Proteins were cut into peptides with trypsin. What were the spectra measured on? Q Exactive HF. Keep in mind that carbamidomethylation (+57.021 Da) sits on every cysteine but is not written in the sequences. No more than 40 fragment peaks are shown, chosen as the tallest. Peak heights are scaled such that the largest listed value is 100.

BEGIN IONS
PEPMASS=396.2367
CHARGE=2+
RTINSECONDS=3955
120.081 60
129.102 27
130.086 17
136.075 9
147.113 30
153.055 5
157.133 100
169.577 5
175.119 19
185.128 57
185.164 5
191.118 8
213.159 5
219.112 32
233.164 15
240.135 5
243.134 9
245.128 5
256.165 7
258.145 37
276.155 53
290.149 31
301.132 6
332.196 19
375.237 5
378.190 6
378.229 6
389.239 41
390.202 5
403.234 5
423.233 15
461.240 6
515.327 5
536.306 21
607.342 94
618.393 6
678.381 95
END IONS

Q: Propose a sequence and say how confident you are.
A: LAAFLEK
Assignment confidence: 98%

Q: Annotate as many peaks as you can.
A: 120.081 = immonium F, 129.102 = y1-H2O+, 130.086 = y1-NH3+, 147.113 = y1+, 157.133 = a2+, 185.128 = b2+, 191.118 = int(AF-CO), 219.112 = int(AF), 243.134 = int(LE), 256.165 = b3+, 258.145 = y2-H2O+, 276.155 = y2+, 290.149 = int(AAF), 332.196 = int(AFL), 375.237 = a4+, 389.239 = y3+, 390.202 = int(FLE), 403.234 = b4+, 461.240 = int(AFLE), 536.306 = y4+, 607.342 = y5+, 678.381 = y6+

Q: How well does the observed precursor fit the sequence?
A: Theoretical m/z = 396.2367, thus error = -0.1 ppm.